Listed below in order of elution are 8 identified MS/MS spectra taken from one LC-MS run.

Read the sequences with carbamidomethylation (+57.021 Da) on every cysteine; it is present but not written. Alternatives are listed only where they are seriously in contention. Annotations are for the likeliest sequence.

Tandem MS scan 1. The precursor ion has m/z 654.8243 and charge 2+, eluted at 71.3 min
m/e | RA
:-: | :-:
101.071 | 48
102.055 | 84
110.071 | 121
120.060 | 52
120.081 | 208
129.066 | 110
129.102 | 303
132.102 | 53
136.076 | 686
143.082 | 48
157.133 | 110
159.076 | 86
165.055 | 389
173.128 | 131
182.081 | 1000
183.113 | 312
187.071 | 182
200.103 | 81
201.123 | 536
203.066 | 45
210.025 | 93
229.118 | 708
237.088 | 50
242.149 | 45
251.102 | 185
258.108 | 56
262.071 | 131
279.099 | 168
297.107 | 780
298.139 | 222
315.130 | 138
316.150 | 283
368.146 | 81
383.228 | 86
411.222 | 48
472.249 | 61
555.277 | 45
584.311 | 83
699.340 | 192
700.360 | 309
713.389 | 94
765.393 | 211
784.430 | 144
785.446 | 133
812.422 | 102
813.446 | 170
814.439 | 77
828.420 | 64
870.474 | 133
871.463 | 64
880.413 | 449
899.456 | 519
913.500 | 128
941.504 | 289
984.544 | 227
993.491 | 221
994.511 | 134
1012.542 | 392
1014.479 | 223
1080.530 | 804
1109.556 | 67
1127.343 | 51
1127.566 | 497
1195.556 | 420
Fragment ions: 182.081 = y1 +Y | 297.107 = y2 +D | 368.146 = y3 +A | 765.393 = y7 | 880.413 = y8 +D | 993.491 = y9 +L | 1080.530 = y10 +S | 1195.556 = y11 +D | 229.118 = b2 +LD | 316.150 = b3 +S | 700.360 = b6 +LDR | 813.446 = b7 +I | 870.474 = b8 +G | 941.504 = b9 +A | 1012.542 = b10 +A | 1127.566 = b11 +D | 279.099 = y2-H2O | 298.139 = b3-H2O | 411.222 = b4-H2O | 1109.556 = b11-H2O | 555.277 = b11-H2O^2+ | 201.123 = a2 | 785.446 = a7 | 984.544 = a10 | 101.071 = int(GA-CO) | 129.066 = int(GA) | 143.082 = int(AA) | 159.076 = int(AD-CO) | 187.071 = int(AD) | 200.103 = int(GAA) | 203.066 = int(DS) | 242.149 = int(IGA) | 258.108 = int(AAD) | 315.130 = int(GAAD) | 472.249 = int(SLDR) | 136.076 = immonium Y
ID: LDSLDRIGAADY, high, 99%

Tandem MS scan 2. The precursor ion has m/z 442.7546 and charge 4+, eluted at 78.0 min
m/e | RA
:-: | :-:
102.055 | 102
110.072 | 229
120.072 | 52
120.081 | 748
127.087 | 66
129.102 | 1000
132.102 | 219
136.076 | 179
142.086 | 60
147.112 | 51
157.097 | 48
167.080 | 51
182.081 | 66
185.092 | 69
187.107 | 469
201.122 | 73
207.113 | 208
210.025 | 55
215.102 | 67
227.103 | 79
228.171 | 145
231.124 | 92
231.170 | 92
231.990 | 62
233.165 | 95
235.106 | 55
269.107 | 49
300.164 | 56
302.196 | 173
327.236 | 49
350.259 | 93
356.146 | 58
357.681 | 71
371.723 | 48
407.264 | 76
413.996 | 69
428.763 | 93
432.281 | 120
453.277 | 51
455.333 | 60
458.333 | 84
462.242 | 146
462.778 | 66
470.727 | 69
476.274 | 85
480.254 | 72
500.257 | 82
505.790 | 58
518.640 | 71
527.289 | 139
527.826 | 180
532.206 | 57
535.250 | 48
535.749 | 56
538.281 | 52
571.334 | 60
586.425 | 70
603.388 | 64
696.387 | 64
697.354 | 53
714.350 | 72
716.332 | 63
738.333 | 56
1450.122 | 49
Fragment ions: 132.102 = y1 +L | 231.170 = y2 +V | 458.333 = y4 +VK | 586.425 = y5 +K | 350.259 = y6^2+ +L | 527.826 = y9^2+ +PEE | 518.640 = y13^3+ | 413.996 = y14^4+ +V | 215.102 = b2 +DV | 480.254 = b4 +KH | 714.350 = b6 +FS | 357.681 = b6^2+ | 470.727 = b8^2+ +PE | 535.250 = b9^2+ +E | 462.242 = b4-H2O | 187.107 = a2 | 327.236 = int(VKV) | 356.146 = int(PEE) | 455.333 = int(KVKV) | 500.257 = int(KHFS) | 696.387 = int(PEELKV) | 102.055 = immonium E | 110.072 = immonium H | 120.081 = immonium F | 535.749 = b9^2+ M+1
ID: DVKHFSPEELKVKVL, high, 99%

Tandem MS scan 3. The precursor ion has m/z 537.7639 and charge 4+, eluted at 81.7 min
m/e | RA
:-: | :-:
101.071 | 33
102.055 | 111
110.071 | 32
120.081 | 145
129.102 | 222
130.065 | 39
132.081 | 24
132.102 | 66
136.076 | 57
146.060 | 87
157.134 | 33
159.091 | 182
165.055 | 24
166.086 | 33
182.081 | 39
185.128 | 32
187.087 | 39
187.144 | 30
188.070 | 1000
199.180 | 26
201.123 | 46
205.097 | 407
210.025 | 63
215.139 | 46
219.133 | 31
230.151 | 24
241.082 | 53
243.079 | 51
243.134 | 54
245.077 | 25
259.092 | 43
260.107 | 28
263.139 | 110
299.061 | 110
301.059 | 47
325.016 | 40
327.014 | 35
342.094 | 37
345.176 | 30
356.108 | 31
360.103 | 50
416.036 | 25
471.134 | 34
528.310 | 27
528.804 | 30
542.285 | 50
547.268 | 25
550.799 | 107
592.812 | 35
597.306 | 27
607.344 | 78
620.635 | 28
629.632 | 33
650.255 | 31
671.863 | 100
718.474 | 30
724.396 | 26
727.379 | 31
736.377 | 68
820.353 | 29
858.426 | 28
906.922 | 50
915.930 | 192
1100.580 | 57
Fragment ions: 205.097 = y1 +W | 230.151 = b2 +KT | 345.176 = b3 +D | 1100.580 = b10 | 550.799 = b10^2+ | 607.344 = b11^2+ +L | 671.863 = b12^2+ +E | 736.377 = b13^2+ +E | 858.426 = b15^2+ +ED | 915.930 = b16^2+ +D | 187.087 = y1-H2O | 542.285 = b10-NH3^2+ | 727.379 = b13-H2O^2+ | 906.922 = b16-H2O^2+ | 342.094 = int(EDD-H2O) | 360.103 = int(EDD) | 102.055 = immonium E | 159.091 = immonium W
ID: KTDGKEKEAILEEEDDLW, high, 99%

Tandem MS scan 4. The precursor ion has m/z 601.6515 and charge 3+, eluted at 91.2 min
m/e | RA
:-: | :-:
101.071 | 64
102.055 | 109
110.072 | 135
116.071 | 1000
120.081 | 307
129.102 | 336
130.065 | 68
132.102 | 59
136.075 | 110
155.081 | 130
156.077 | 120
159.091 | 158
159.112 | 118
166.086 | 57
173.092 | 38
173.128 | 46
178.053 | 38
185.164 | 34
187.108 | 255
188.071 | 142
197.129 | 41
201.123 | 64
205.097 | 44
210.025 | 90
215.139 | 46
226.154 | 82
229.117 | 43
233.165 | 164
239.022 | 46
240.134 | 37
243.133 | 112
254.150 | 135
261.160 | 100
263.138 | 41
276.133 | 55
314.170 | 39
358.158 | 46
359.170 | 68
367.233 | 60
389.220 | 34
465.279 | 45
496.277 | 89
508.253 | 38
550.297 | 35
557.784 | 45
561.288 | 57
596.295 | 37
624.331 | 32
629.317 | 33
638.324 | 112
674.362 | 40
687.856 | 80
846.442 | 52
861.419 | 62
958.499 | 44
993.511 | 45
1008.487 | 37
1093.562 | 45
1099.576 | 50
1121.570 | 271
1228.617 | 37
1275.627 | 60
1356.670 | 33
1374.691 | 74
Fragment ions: 116.071 = y1 +P | 187.108 = y2 +A | 261.160 = b2 +IF | 389.220 = b3 +Q | 846.442 = b7 | 993.511 = b8 +F | 1121.570 = b9 +Q | 561.288 = b9^2+ | 1275.627 = b11 +PG | 638.324 = b11^2+ | 1374.691 = b12 +V | 687.856 = b12^2+ | 629.317 = b11-H2O^2+ | 233.165 = a2 | 155.081 = int(PG) | 173.092 = int(TA) | 215.139 = int(LE-CO) | 243.133 = int(LE) | 254.150 = int(PGV) | 276.133 = int(FQ) | 314.170 = int(LEA) | 367.233 = int(PGVL) | 496.277 = int(PGVLE) | 101.071 = immonium Q | 102.055 = immonium E | 120.081 = immonium F
ID: IFQETARFQPGVLEAP, high, 99%

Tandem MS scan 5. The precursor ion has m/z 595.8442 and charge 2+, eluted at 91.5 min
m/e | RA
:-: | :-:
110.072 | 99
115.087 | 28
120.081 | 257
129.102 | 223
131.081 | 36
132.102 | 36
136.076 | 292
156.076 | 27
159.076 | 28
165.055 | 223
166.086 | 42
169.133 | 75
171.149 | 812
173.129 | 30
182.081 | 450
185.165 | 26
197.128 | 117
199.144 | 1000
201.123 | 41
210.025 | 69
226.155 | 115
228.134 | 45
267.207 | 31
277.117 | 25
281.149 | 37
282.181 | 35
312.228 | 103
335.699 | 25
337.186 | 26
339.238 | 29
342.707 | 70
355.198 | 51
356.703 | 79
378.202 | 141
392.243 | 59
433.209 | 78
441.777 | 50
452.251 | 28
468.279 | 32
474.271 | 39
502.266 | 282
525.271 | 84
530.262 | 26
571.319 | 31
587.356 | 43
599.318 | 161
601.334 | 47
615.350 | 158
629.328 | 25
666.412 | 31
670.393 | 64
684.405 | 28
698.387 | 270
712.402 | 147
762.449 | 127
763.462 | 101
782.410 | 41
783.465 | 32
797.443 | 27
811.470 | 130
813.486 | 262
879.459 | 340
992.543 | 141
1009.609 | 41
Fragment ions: 182.081 = y1 +Y | 281.149 = y2 +V | 378.202 = y3 +P | 525.271 = y4 +F | 782.410 = y6 +KE | 879.459 = y7 +P | 992.543 = y8 +L | 199.144 = b2 +VV | 312.228 = b3 +L | 666.412 = b6 +PKE | 813.486 = b7 +F | 1009.609 = b9 +PV | 171.149 = a2 | 169.133 = int(PV-CO) | 197.128 = int(PV) | 226.155 = int(PK) | 277.117 = int(EF) | 337.186 = int(PKE-H2O) | 339.238 = int(LPK) | 355.198 = int(PKE) | 468.279 = int(LPKE) | 502.266 = int(PKEF) | 599.318 = int(PKEFP) | 698.387 = int(PKEFPV) | 120.081 = immonium F | 136.076 = immonium Y
ID: VVLPKEFPVY, high, 99%

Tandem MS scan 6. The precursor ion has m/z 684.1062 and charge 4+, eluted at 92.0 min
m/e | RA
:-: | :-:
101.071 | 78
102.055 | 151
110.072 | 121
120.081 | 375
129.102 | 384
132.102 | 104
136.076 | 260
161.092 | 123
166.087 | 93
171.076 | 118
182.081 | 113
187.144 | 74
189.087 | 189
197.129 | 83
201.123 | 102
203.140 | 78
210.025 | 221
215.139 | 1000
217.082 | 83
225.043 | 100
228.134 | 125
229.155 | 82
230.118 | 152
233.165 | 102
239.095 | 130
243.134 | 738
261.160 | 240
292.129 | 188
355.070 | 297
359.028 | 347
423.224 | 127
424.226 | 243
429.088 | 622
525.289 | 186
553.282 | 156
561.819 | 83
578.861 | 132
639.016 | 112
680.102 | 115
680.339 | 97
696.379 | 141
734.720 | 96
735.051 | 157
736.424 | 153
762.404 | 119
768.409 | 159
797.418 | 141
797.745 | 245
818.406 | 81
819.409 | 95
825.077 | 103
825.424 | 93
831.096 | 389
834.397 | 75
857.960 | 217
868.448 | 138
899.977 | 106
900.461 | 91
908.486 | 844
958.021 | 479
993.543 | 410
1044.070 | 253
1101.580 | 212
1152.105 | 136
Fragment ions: 132.102 = y1 +L | 578.861 = y10^2+ | 736.424 = y12^2+ +WE | 857.960 = y14^2+ +NE | 908.486 = y15^2+ +T | 958.021 = y16^2+ +V | 639.016 = y16^3+ | 993.543 = y17^2+ +A | 1044.070 = y18^2+ +T | 696.379 = y18^3+ | 1101.580 = y19^2+ +D | 734.720 = y19^3+ | 1152.105 = y20^2+ +T | 768.409 = y20^3+ | 797.418 = y21^3+ +S | 831.096 = y22^3+ +T | 243.134 = b2 +LE | 899.977 = y15-NH3^2+ | 215.139 = a2 | 161.092 = int(TS-CO) | 171.076 = int(TS-H2O) | 189.087 = int(TS) | 197.129 = int(PV) | 201.123 = int(VT) | 217.082 = int(TD) | 102.055 = immonium E | 735.051 = y19^3+ M+1
ID: LETSTDTAVTNEWEKRLSTSPVRL, high, 99%

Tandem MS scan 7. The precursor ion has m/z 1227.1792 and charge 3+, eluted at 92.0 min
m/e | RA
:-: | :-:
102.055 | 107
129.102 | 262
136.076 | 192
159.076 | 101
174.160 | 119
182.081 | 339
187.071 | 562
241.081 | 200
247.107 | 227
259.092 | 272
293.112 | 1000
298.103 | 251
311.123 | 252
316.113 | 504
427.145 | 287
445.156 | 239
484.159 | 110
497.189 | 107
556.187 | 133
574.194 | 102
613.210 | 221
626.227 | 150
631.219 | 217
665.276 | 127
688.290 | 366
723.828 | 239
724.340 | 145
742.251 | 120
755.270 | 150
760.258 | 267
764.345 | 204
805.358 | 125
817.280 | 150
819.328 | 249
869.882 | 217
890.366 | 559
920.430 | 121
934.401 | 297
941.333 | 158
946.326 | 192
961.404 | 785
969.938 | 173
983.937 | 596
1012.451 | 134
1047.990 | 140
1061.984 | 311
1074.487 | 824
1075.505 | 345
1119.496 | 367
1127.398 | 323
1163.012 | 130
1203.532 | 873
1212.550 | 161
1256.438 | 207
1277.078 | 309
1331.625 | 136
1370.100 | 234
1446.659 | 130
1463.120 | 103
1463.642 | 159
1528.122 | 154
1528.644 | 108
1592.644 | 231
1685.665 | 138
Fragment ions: 182.081 = y1 +Y | 311.123 = y2 +E | 497.189 = y4 +GE | 626.227 = y5 +E | 755.270 = y6 +E | 941.333 = y8 +GE | 1127.398 = y10 +GE | 1256.438 = y11 +E | 688.290 = b6 | 819.328 = b7 +M | 890.366 = b8 +A | 961.404 = b9 +A | 1074.487 = b10 +L | 1203.532 = b11 +E | 1331.625 = b12 +K | 1446.659 = b13 +D | 723.828 = b13^2+ | 805.358 = b14^2+ +Y | 869.882 = b15^2+ +E | 934.401 = b16^2+ +E | 983.937 = b17^2+ +V | 1012.451 = b18^2+ +G | 1061.984 = b19^2+ +V | 1119.496 = b20^2+ +D | 1163.012 = b21^2+ +S | 1212.550 = b22^2+ +V | 1277.078 = b23^2+ +E | 1370.100 = b25^2+ +GE | 1463.120 = b27^2+ +GE | 293.112 = y2-H2O | 159.076 = int(EG-CO) | 187.071 = int(EG) | 241.081 = int(EE-H2O) | 259.092 = int(EE) | 298.103 = int(EGE-H2O) | 316.113 = int(EGE) | 445.156 = int(EGEE) | 102.055 = immonium E | 136.076 = immonium Y
ID: SEAREDMAALEKDYEEVGVDSVEGEGEEEGEEY, high, 99%

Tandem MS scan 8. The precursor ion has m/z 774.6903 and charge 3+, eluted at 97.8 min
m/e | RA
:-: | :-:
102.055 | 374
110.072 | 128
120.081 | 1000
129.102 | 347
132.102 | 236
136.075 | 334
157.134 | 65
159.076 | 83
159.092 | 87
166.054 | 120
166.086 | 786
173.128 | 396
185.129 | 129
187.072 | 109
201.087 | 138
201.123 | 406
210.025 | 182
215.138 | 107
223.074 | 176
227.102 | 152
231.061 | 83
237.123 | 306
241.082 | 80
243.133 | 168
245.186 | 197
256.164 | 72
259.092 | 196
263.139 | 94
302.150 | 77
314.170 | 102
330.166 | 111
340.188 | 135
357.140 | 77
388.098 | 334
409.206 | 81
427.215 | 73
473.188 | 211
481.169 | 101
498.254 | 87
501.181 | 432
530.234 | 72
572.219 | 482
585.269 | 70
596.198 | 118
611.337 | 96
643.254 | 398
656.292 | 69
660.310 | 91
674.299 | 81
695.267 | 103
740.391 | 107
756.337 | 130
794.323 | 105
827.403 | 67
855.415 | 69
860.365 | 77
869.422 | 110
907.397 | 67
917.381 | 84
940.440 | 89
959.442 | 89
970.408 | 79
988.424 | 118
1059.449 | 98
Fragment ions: 166.086 = y1 +F | 237.123 = y2 +A | 201.123 = b2 +SL | 330.166 = b3 +E | 674.299 = b7 | 860.365 = b9 +GE | 917.381 = b10 +G | 988.424 = b11 +A | 1059.449 = b12 +A | 656.292 = b7-H2O | 970.408 = b11-H2O | 173.128 = a2 | 314.170 = int(ALE) | 340.188 = int(PEL) | 427.215 = int(SPEL) | 498.254 = int(PELSA) | 611.337 = int(PELSAL) | 102.055 = immonium E | 120.081 = immonium F
ID: SLESEGAGEGAAASPELSALEEAF, fairly high, 90%

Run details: Sampled organism(s): Homo sapiens. Sample details: material: prefrontal cortex, sarkosyl-insoluble filament extract; clinical group: FTLD-TDP type C; extract: sarkosyl-insoluble, chymotrypsin digest; fraction: 1. Digestion enzyme: chymotrypsin. Instrument = Q Exactive Plus; fragmentation = HCD.